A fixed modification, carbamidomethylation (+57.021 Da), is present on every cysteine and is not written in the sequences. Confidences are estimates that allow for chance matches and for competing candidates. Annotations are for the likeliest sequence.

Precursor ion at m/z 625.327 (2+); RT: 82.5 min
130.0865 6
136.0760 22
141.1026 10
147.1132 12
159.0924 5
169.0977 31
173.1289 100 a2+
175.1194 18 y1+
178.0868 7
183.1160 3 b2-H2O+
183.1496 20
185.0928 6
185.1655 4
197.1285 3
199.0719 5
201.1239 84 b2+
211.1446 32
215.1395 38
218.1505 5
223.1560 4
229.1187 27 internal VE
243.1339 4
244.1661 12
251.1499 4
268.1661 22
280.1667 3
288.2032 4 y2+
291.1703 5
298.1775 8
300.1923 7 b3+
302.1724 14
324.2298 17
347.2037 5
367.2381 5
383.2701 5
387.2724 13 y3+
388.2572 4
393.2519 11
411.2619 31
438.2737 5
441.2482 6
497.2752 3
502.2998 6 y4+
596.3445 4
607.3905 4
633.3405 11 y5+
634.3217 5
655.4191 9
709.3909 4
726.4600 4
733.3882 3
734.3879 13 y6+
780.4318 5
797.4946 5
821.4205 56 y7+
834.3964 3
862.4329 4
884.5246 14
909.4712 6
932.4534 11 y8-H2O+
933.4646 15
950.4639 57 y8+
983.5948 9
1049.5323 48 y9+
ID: SIVESTMDVIR (99%)
Formula: C52H92N14O19S; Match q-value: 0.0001; Stretches of unproven order: S1-I2

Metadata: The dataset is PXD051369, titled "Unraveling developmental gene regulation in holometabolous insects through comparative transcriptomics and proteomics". The sample material stems from Bombyx mori. The sample: material: whole animal; time: pupa, day 3 post-pupation; stage: pupa. Proteins were cut into peptides with trypsin. Fragmentation by HCD; spectra measured on Orbitrap Exploris 480.